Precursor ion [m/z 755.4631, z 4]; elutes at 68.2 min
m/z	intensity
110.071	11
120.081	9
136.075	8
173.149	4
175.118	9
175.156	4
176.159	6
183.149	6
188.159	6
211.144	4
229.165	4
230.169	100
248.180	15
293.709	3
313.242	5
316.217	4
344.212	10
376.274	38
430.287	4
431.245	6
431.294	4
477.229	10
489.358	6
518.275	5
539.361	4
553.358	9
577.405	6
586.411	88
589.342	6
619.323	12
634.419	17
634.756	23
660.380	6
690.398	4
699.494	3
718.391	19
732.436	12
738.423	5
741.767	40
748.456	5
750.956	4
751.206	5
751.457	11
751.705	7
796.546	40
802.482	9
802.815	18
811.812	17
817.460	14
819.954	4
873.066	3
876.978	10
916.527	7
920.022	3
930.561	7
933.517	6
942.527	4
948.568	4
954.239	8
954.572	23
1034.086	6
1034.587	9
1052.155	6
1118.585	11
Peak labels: Y immonium 136.075 | PI-CO internal 183.149 | PI internal 211.144 | intact tag 230.169 | y(3)++ 293.709 | a(1) 316.217 | b(1) 344.212 | y(1) 376.274 | b(2) 431.245 | y(2) 489.358 | b(3) 518.275 | y(6)++ 577.405 | y(3) 586.411 | b(4) 619.323 | y(10)+++ 634.419 | y(10)+++ M+1 634.756 | a(5) 690.398 | y(4) 699.494 | b(5) 718.391 | b(10)++ 738.423 | b(14)+++ 741.767 | K[TMT6plex]YNL internal 748.456 | precursor-H2O++++ 750.956 | precursor-NH3++++ 751.206 | precursor-NH3++++ M+1 751.457 | precursor-NH3++++ M+2 751.705 | y(5) 796.546 | b(16)+++ 811.812 | b(6) 817.460 | b(11)++ 819.954 | b(12)++ 876.978 | b(7) 916.527 | b(13)++ 933.517 | y(12)++ 1052.155 | b(9) 1118.585
Match: [TMT6plex]-NSSTVVVSDK[TMT6plex]YNLK[TMT6plex]PIPLK[TMT6plex]
Assignment confidence: 0.99
Modifications: a TMT 6/10/11-plex tag on the N-terminus, a TMT 6/10/11-plex tag on K10, a TMT 6/10/11-plex tag on K14 and a TMT 6/10/11-plex tag on K19; Chemical formula: C127[13C]16H240N28[15N]4O37; Calculated monoisotopic mass: 3017.8300 Da; Error: -2.2 ppm; Intensity explained: 71%; Bonds covered: 17 of 18; Organism: Mus musculus; Measured neutral mass: 3017.823 Da

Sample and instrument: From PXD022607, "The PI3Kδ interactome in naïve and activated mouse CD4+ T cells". Origin (species): Mus musculus. Sample details: material: CD4+ T cell blasts; extract: streptavidin affinity purification; mixed: p110δ-AviTag vs control pull-down, unstimulated vs TCR-stimulated. The digesting enzyme was trypsin. Instrument and fragmentation method: Q Exactive Plus, HCD.